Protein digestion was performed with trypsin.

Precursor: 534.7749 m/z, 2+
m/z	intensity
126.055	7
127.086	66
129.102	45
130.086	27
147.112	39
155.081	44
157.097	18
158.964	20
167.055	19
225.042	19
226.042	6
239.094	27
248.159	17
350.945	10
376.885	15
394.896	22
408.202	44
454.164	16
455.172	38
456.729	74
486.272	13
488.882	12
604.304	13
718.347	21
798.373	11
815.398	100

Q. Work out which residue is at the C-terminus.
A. Residue: lysine (K).

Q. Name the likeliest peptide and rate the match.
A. VGPPNNNGATK
Reliability: confident, 99%
Also possible: -

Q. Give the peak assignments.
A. 127.086 int GP-CO; 129.102 a2; 130.086 y1-NH3; 147.112 y1; 155.081 int GP; 157.097 b2; 248.159 y2; 408.202 y8 2+; 456.729 y9 2+; 604.304 y6; 718.347 y7; 798.373 y8-NH3; 815.398 y8

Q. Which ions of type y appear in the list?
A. y1, y2, y6, y7, y8 and y9.

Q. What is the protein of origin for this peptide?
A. Alpha-amylase (Amy1, A0A8I5ZY75), residues 396 to 406 (not unique: other genes encoding it, 1).

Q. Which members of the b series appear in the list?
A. b2.